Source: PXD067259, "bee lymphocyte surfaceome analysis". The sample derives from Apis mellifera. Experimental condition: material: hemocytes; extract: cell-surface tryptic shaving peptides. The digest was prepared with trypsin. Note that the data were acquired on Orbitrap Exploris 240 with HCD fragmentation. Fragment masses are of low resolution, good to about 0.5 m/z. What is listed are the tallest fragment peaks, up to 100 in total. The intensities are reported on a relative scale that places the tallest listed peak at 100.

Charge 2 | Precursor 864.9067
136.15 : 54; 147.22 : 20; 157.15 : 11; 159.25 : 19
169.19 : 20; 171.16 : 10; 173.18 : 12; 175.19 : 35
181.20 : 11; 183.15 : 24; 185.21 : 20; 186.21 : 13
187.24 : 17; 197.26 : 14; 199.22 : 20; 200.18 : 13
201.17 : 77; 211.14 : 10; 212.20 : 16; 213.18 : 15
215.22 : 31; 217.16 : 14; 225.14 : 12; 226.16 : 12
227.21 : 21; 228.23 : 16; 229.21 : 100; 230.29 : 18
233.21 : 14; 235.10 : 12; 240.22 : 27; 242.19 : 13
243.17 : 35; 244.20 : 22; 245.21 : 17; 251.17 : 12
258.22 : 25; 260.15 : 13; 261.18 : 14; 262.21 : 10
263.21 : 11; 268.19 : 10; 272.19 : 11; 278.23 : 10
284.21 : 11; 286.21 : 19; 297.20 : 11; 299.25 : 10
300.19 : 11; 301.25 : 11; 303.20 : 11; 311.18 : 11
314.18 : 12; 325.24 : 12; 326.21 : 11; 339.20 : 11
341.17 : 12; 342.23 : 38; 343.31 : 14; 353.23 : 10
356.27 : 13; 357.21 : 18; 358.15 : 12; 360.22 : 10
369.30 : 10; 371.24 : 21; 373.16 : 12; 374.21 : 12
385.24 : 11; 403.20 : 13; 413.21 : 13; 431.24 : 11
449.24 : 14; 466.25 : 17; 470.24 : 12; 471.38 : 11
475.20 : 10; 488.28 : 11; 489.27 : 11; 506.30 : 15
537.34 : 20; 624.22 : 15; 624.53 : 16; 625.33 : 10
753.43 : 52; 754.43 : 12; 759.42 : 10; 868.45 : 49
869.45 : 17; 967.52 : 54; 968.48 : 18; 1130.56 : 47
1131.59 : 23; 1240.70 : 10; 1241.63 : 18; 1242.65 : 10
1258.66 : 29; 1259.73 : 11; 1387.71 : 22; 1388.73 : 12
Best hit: DLLEQYVDESAYQR
Confidence: 99%
Close rivals: none in contention
Mods: none; Monoisotopic mass: 1727.8002 Da; Matched intensity: 43%; Backbone bonds with an ion: 11 of 13; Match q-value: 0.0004; Measured neutral mass: 1727.799 Da; Order taken from the database: D1-L2, E9-S10
Ions assigned: 175.19 y1, 303.20 y2, 466.25 y3, 537.34 y4, 753.43 y6, 868.45 y7, 967.52 y8, 1130.56 y9, 1258.66 y10, 1387.71 y11, 229.21 b2, 342.23 b3, 157.15 y1-H2O, 286.21 y2-NH3, 449.24 y3-NH3, 1241.63 y10-NH3, 211.14 b2-H2O, 201.17 a2, 314.18 a3, 136.15 Imm-Y, 754.43 y6 isotope, 869.45 y7 isotope, 968.48 y8 isotope, 1131.59 y9 isotope, 1242.65 y10-NH3 isotope, 1259.73 y10 isotope, 1388.73 y11 isotope